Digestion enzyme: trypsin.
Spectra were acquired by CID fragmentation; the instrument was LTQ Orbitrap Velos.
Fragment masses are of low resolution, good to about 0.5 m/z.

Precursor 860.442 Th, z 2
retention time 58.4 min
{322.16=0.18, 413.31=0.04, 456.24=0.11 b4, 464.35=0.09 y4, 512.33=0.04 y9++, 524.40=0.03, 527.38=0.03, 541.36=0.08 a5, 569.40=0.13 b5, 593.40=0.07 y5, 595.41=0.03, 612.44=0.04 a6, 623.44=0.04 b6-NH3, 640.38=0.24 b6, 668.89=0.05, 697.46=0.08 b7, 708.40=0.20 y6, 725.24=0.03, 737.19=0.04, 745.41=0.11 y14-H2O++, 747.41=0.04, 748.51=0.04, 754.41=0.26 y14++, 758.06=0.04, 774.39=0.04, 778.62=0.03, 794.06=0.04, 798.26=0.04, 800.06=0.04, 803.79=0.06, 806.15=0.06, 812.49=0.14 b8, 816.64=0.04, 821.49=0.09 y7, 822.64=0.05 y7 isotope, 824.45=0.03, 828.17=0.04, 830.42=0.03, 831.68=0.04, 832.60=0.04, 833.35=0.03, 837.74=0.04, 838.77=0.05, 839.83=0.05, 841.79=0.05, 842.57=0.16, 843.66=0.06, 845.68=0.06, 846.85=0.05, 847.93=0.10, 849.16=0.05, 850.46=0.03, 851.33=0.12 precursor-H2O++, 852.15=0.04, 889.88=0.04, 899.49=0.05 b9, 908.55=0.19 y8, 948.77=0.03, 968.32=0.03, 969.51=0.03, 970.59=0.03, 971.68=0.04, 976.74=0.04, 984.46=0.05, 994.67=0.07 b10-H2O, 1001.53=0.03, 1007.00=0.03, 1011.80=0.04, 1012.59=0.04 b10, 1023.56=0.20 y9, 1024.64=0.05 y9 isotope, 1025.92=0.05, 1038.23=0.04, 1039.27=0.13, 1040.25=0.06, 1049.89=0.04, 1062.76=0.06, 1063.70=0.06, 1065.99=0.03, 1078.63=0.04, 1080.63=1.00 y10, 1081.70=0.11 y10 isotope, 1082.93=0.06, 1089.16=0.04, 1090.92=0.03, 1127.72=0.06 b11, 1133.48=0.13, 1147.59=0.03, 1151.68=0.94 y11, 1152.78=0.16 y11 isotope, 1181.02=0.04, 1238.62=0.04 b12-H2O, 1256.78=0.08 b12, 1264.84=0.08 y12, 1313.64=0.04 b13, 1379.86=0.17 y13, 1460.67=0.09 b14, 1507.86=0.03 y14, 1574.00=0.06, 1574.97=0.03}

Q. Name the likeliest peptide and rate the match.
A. IVQDIAGDSIDEGFLK
Assignment confidence: near certain, 99%

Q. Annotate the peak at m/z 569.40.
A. The peak at m/z 569.40 is assigned to b5, which represents the first 5 residues (IVQDI), charge 1+.

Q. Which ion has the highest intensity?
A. m/z 1080.63 is due to y10, that is, the last 10 residues (GDSIDEGFLK), charge 1+.

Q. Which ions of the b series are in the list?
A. b4, b5, b6, b7, b8, b9, b10, b11, b12, b13 and b14.